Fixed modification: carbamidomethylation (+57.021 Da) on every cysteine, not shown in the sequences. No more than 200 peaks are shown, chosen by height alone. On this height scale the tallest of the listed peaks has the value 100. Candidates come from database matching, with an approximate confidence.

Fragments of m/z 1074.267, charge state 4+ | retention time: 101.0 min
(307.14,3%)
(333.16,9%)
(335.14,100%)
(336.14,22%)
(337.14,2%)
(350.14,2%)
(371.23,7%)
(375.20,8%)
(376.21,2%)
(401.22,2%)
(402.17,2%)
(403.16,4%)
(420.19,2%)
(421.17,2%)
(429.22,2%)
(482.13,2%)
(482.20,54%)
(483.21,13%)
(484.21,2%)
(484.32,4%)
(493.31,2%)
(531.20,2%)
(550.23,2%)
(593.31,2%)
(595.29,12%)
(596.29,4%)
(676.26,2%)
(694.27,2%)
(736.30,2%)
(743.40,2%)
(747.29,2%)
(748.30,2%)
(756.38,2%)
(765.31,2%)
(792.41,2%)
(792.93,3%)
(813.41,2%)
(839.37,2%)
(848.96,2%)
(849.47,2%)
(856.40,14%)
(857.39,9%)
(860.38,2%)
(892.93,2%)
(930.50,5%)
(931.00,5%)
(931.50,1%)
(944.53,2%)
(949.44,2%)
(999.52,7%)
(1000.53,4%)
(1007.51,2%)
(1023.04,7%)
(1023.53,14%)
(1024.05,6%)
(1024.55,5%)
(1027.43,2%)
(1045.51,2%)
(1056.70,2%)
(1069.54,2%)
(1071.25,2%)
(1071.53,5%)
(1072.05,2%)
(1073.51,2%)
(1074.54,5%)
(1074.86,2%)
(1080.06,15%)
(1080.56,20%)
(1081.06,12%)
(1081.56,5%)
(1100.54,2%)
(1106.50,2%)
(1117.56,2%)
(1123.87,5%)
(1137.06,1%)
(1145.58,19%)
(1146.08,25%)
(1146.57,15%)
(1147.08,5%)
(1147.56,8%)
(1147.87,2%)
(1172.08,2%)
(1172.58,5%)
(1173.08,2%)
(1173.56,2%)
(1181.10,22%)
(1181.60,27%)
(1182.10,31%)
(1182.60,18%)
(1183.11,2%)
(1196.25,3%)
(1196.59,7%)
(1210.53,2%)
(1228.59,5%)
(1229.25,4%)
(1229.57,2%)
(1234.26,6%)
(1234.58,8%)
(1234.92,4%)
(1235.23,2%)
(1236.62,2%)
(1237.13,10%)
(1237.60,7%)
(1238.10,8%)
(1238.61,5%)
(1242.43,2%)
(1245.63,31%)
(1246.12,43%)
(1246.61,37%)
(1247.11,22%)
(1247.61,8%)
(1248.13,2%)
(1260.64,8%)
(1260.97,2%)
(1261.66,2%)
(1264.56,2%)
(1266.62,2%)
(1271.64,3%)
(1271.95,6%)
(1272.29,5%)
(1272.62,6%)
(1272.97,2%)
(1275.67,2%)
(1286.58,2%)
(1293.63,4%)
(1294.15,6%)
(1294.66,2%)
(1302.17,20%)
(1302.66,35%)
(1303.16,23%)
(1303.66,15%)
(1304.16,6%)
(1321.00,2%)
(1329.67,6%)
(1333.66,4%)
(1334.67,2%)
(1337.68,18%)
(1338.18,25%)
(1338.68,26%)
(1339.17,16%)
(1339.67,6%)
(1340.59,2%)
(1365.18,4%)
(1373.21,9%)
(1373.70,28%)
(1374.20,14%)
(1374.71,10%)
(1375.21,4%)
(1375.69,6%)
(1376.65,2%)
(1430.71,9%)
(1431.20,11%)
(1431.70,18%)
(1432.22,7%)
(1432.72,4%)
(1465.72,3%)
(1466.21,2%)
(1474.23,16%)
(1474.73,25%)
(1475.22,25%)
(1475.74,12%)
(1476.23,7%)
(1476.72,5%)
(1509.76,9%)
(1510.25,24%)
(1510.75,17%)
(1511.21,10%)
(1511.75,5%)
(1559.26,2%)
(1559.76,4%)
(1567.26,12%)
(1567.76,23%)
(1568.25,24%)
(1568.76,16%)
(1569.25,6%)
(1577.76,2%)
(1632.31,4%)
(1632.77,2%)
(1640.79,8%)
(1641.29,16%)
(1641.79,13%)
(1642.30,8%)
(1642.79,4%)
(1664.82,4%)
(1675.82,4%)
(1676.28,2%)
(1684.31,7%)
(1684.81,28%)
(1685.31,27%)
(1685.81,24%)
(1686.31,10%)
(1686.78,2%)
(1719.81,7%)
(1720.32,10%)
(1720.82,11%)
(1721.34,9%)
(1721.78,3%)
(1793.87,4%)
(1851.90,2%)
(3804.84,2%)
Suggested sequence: (carb)-GYAFINFASFDASDAAIEAMNGQYLCNRPITVSYAFKK
Confidence: 0.99
Modifications: carbamylation on the N-terminus
Formula: C194H285N49O58S2
Theoretical neutral mass: 4293.0300 Da
Intensity explained: 67%
Organism: Homo sapiens
Precursor neutral mass: 4293.039 Da
Order not shown by the fragments: G1-A3, N6-F7, G22-Q23, C26-I30, T31-V32, S33-Y34, A35-K38
Fragment matches: 307.14 = a(3) | 333.16 = internal-NFA | 335.14 = b(3) | 336.14 = b(3) M+1 | 337.14 = b(3) M+2 | 350.14 = internal-SFD | 375.20 = internal-FIN | 376.21 = internal-FIN M+1 | 420.19 = internal-NFAS | 421.17 = internal-ASFD | 482.20 = b(4) | 483.21 = b(4) M+1 | 484.21 = b(4) M+2 | 493.31 = y(4) | 595.29 = b(5) | 596.29 = b(5) M+1 | 743.40 = y(6) | 792.41 = y(13)++ | 839.37 = b(7)-NH3 | 848.96 = y(14)++ | 856.40 = b(7) | 857.39 = b(7) M+1 | 930.50 = y(15)++ | 931.00 = y(15)++ M+1 | 1023.04 = y(17)++ | 1071.53 = y(18)-NH3++ | 1080.06 = y(18)++ | 1080.56 = y(18)++ M+1 | 1081.06 = y(18)++ M+2 | 1081.56 = y(18)++ M+3 | 1137.06 = y(19)-NH3++ | 1145.58 = y(19)++ | 1146.08 = y(19)++ M+1 | 1146.57 = y(19)++ M+2 | 1147.08 = y(19)++ M+3 | 1172.08 = y(20)-H2O++ | 1172.58 = y(20)-NH3++ | 1173.08 = y(20)-NH3++ M+1 | 1181.10 = y(20)++ | 1181.60 = y(20)++ M+1 | 1182.10 = y(20)++ M+2 | 1182.60 = y(20)++ M+3 | 1236.62 = y(21)-H2O++ | 1237.13 = y(21)-NH3++ | 1245.63 = y(21)++ | 1246.12 = y(21)++ M+1 | 1246.61 = y(21)++ M+2 | 1247.11 = y(21)++ M+3 | 1271.64 = y(34)+++ | 1293.63 = y(22)-NH3++ | 1302.17 = y(22)++ | 1302.66 = y(22)++ M+1 | 1303.16 = y(22)++ M+2 | 1303.66 = y(22)++ M+3 | 1337.68 = y(23)++ | 1338.18 = y(23)++ M+1 | 1338.68 = y(23)++ M+2 | 1339.17 = y(23)++ M+3 | 1373.21 = y(24)++ | 1373.70 = y(24)++ M+1 | 1374.20 = y(24)++ M+2 | 1374.71 = y(24)++ M+3 | 1430.71 = y(25)++ | 1465.72 = y(26)-NH3++ | 1466.21 = y(26)-NH3++ M+1 | 1474.23 = y(26)++ | 1474.73 = y(26)++ M+1 | 1475.22 = y(26)++ M+2 | 1509.76 = y(27)++ | 1567.26 = y(28)++ | 1567.76 = y(28)++ M+1 | 1568.25 = y(28)++ M+2 | 1568.76 = y(28)++ M+3 | 1632.31 = y(29)-NH3++ | 1640.79 = y(29)++ | 1641.29 = y(29)++ M+1 | 1641.79 = y(29)++ M+2 | 1642.30 = y(29)++ M+3 | 1675.82 = y(30)-NH3++ | 1676.28 = b(30)++ | 1684.31 = y(30)++ | 1719.81 = y(31)++ | 1720.32 = y(31)++ M+1 | 1720.82 = y(31)++ M+2

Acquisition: Species of origin: Homo sapiens. Experimental condition: strain: U2OS; treatment: untreated; time: 0 h; extract: His10-SUMO-2 conjugate purification (denaturing). Proteins were subjected to digestion with trypsin. Spectra were acquired by HCD fragmentation.